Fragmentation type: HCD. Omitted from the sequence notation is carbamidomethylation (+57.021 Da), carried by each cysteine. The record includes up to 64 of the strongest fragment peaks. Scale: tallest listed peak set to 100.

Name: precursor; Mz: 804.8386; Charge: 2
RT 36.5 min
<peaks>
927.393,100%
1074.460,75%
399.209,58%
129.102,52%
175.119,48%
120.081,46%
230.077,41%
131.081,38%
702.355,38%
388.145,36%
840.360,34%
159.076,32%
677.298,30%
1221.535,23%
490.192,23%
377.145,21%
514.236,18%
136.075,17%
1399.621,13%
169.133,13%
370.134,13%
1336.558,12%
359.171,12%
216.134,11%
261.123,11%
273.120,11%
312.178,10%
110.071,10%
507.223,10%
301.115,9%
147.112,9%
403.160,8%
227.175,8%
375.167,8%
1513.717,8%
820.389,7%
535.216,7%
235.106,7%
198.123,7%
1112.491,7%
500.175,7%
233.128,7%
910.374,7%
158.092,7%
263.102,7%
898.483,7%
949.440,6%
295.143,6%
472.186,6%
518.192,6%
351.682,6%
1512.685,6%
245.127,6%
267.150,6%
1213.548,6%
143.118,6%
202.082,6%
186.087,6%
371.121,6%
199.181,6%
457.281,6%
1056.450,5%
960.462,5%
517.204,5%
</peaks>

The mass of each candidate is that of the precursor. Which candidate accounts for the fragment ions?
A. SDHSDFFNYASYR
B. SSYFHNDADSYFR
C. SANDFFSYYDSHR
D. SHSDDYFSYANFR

C

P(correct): 99%
What each peak is: 175.119 (y1) | 312.178 (y2) | 399.209 (y3) | 514.236 (y4) | 677.298 (y5) | 840.360 (y6) | 927.393 (y7) | 1074.460 (y8) | 1221.535 (y9) | 1336.558 (y10) | 159.076 (b2) | 273.120 (b3) | 388.145 (b4) | 535.216 (b5) | 158.092 (y1-NH3) | 910.374 (y7-NH3) | 1056.450 (y8-H2O) | 370.134 (b4-H2O) | 371.121 (b4-NH3) | 517.204 (b5-H2O) | 518.192 (b5-NH3) | 131.081 (a2) | 186.087 (int(AN)) | 202.082 (int(ND-CO)) | 230.077 (int(ND)) | 235.106 (int(FS)) | 263.102 (int(DF)) | 267.150 (int(FF-CO)) | 295.143 (int(FF)) | 301.115 (int(AND)) | 377.145 (int(NDF)) | 110.071 (H immonium) | 120.081 (F immonium) | 136.075 (Y immonium)